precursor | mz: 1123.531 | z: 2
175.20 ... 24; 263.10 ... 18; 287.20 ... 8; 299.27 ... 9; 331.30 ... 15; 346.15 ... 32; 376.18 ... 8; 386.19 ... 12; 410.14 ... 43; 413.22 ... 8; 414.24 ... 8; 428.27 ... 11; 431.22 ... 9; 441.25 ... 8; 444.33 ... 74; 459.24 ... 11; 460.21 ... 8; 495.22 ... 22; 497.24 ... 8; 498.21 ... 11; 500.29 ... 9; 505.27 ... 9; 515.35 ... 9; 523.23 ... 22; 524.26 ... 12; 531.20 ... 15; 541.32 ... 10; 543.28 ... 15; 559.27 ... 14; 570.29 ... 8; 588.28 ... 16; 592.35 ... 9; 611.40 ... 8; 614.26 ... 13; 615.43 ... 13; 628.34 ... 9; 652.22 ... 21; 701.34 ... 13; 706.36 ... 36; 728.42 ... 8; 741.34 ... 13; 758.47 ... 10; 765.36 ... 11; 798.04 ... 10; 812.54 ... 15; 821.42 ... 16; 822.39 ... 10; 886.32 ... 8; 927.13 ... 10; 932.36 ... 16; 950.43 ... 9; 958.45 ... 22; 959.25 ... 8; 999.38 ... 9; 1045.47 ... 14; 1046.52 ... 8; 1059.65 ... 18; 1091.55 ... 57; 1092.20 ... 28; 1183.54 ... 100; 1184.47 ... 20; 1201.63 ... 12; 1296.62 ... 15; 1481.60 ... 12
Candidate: M(+15.99)DM(+15.99)IELGQLPQHDFDLGVR
Est. probability: 99%
Modifications: oxidation on M1 and oxidation on M3 | Share of listed intensity explained: 55% | Cleavages seen: 15 of 18 | Protein match: Uncharacterized protein (SPN3US_0109, G5DEK2) | Organism: Salmonella phage
Assigned peaks: 175.20 y1 | 263.10 b2 | 331.30 y3 | 410.14 b3 | 444.33 y4 | 495.22 a4 | 505.27 b4-H2O | 523.23 b4 | 541.32 y5-H2O | 559.27 y5 | 592.35 y10++ | 652.22 b5 | 706.36 y6 | 741.34 y13++ | 765.36 b6 | 798.04 y14++ | 821.42 y7 | 822.39 b7 | 932.36 b8-H2O | 950.43 b8 | 958.45 y8 | 959.25 y8 isotope | 1045.47 b9-H2O | 1046.52 b9-H2O isotope | 1183.54 y10 | 1184.47 y10 isotope | 1296.62 y11

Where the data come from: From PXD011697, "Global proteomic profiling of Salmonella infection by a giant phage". The analysed material came from Salmonella phage SPN3US. Sample details: material: cells; medium: M9CA medium with glucose. Digestion protease: trypsin. Spectra from Orbitrap Fusion Lumos. The fragment scans are low resolution (about ±0.5 m/z).